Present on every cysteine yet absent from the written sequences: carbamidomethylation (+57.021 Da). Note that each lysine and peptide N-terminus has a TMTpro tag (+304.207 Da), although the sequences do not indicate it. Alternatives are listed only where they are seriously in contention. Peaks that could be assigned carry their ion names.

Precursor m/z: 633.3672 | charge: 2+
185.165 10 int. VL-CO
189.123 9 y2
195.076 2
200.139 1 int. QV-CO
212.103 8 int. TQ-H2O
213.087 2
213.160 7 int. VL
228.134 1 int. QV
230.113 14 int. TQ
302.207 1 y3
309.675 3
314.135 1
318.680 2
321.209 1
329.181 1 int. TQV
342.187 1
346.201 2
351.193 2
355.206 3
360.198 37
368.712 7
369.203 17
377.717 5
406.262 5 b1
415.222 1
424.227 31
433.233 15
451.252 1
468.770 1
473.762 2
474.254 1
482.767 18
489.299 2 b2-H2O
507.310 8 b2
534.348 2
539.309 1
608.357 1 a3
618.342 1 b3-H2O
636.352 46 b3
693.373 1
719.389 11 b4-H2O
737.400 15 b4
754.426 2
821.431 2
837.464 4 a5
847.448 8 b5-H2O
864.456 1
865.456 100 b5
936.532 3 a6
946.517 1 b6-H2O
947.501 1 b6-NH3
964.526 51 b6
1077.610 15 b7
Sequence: TTETQVLVA (0.99)
Modified residues: only the fixed ones | Formula: C49[13C]7H97N11[15N]2O19 | Theoretical neutral mass: 1264.7199 Da | Precursor error: -0.1 ppm | Protein match: Histidine--tRNA ligase, cytoplasmic (Hars1, Q61035) | Order not shown by the fragments: V8-A9

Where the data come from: The origin of the sample is Mus musculus. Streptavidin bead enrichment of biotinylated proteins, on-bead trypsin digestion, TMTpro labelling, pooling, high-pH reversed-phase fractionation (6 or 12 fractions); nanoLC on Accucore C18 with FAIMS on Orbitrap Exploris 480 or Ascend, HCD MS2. Sample details: extract: streptavidin-enriched biotinylated proteins; fraction: fraction 3. Enzyme used for proteolysis: trypsin. The method of fragmentation was HCD.